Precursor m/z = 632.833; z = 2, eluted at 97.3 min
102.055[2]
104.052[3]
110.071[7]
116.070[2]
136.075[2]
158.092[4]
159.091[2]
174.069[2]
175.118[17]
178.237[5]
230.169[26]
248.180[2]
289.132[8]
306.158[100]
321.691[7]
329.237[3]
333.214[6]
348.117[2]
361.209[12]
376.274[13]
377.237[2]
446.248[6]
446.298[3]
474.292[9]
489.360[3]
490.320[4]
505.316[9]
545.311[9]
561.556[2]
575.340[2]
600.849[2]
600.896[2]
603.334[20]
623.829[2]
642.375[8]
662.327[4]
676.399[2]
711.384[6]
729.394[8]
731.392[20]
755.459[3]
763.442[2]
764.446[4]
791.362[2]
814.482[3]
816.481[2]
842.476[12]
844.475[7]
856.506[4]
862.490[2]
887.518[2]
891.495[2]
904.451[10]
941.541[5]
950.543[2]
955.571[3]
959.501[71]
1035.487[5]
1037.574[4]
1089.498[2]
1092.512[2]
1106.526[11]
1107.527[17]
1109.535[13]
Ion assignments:
175.118 y1
306.158 y2
662.327 y5
791.362 y6
904.451 y7
361.209 b1
474.292 b2
603.334 b3
731.392 b4
844.475 b5
959.501 b6
158.092 y1-NH3
289.132 y2-NH3
333.214 a1
446.298 a2
575.340 a3
816.481 a5
623.829 precursor-H2O^2
102.055 E immonium
104.052 M immonium
230.169 cleaved tag
Assignment: (tmt)-MLEQLDMR
Confidence: 0.99
Lower-ranked matches: none found
Formula: C50[13C]4H94N13[15N]O16S2 | Bond coverage: 7 of 7 | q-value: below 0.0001

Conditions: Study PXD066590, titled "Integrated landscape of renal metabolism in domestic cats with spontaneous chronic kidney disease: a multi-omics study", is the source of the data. The material is from Felis catus. The sample: material: kidney cortex. The peptides result from digestion with trypsin. What were the spectra measured on? Orbitrap Fusion Lumos.